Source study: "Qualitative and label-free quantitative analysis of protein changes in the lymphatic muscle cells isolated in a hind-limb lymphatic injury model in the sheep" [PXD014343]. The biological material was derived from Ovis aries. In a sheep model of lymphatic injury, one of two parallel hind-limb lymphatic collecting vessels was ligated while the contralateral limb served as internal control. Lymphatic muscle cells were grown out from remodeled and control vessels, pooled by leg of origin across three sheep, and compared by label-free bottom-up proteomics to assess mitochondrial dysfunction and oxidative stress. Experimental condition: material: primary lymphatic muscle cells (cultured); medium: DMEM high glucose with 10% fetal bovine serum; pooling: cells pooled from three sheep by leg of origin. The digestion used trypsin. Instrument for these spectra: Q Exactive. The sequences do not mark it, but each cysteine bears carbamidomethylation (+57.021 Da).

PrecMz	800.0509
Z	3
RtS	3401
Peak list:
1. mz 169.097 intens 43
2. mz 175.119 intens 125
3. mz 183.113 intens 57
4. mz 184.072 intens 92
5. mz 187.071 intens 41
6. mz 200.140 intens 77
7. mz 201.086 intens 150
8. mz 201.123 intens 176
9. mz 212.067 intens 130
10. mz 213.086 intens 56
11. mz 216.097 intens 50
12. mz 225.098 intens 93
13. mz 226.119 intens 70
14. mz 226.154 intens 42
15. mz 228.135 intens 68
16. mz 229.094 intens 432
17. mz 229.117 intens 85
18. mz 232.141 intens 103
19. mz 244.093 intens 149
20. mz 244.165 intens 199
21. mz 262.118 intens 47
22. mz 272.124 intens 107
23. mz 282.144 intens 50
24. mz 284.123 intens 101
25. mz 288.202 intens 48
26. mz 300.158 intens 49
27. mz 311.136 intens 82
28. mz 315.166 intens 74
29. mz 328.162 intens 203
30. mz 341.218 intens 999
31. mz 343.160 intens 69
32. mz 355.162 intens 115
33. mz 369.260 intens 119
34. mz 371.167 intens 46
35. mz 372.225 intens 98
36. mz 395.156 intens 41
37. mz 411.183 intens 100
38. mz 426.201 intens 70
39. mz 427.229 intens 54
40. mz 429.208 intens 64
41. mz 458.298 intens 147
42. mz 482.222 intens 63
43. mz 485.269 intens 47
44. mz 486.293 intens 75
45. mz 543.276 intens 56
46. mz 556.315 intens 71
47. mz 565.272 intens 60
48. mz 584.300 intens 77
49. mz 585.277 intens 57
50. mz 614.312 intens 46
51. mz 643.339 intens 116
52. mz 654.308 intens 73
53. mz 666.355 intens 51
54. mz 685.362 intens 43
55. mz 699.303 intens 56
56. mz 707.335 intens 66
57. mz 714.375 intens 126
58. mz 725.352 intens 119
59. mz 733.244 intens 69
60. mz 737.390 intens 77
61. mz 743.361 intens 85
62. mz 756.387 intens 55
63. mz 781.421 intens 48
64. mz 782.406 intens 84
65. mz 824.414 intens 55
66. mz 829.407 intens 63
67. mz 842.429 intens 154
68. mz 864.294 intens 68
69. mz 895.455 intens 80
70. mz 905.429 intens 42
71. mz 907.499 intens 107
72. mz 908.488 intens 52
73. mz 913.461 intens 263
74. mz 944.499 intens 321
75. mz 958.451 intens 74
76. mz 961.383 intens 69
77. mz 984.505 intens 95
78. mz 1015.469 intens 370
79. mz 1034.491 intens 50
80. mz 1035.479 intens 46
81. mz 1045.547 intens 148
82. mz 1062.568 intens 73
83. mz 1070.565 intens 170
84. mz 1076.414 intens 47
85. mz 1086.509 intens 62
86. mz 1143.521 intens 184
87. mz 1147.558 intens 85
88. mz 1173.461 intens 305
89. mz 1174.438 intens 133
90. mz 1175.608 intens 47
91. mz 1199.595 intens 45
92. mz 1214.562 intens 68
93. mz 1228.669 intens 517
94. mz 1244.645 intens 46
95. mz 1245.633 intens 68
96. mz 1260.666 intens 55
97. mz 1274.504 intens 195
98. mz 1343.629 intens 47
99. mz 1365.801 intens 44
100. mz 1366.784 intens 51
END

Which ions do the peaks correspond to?
- y2+, 244.165
- y3+, 341.218
- y5+, 556.315
- y6+, 643.339
- y7+, 714.375
- y8+, 829.407
- y9+, 958.451
- y10+, 1015.469
- y11+, 1086.509
- y12+, 1143.521
- y13+, 1214.562
- y14+, 1343.629
- b2+, 229.117
- b3+, 300.158
- b8+, 743.361
- b9+, 842.429
- b10+, 913.461
- b11+, 984.505
- y2-H2O+, 226.154
- y15-NH3++, 699.303
- y20-H2O++, 905.429
- b3-H2O+, 282.144
- b4-H2O+, 411.183
- b5-H2O+, 482.222
- b7-H2O+, 654.308
- b8-H2O+, 725.352
- b9-H2O+, 824.414
- b10-H2O+, 895.455
- a2+, 201.123
- internal-AEA, 272.124
- internal-AATA, 315.166
- internal-AEAA, 343.160

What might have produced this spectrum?
EVAEAATAVAAAEAGAGEDASSQPPK 0.99

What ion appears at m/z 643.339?
Ion y6+ is the peak at m/z 643.339: the last 6 residues (SSQPPK), charge 1+.

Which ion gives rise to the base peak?
m/z: 341.218 | Ion: y3+ | Description: the last 3 residues (PPK), charge 1+

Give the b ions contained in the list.
b2, b3, b8, b9, b10 and b11.